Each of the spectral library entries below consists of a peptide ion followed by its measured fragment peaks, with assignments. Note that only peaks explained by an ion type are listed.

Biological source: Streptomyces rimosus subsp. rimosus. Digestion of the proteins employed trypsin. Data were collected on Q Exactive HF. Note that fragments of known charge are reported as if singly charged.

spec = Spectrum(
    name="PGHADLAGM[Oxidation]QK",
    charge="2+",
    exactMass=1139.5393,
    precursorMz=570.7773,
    peak_list=[(84.082, 15, "Imm-K-NH3"), (86.097, 24, "Imm-L/I"), (101.071, 10, "Imm-Q"), (110.072, 100, "Imm-H"), (129.103, 50, "y1-H2O"), (130.087, 8, "y1-NH3"), (147.113, 20, "y1"), (155.082, 8, "b2"), (195.088, 14, "internal GH"), (209.103, 12, "internal HA"), (257.162, 6, "y2-H2O"), (258.146, 7, "y2-NH3"), (292.141, 25, "b3"), (478.209, 7, "b5"), (522.245, 7, "y10++"), (562.257, 9, "precursor-NH3++"), (599.353, 8, "y6-CH4SO"), (714.377, 9, "y7-CH4SO"), (778.373, 19, "y7"), (785.416, 17, "y8-CH4SO"), (849.410, 17, "y8"), (986.476, 22, "y9")]
)
Match probability: 0.99

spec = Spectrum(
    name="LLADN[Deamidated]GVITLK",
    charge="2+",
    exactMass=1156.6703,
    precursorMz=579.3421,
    peak_list=[(84.082, 4, "Imm-K-NH3"), (86.097, 100, "Imm-L/I"), (129.103, 15, "y1-H2O"), (147.113, 8, "y1"), (157.134, 4, "internal LA-CO"), (185.129, 4, "internal LA"), (199.181, 45, "a2"), (227.176, 17, "b2"), (260.198, 4, "y2"), (361.245, 8, "y3"), (474.331, 5, "y4"), (630.419, 5, "y6"), (745.452, 5, "y7"), (860.480, 8, "y8"), (931.509, 32, "y9"), (1044.592, 3, "y10")]
)
Match probability: 0.99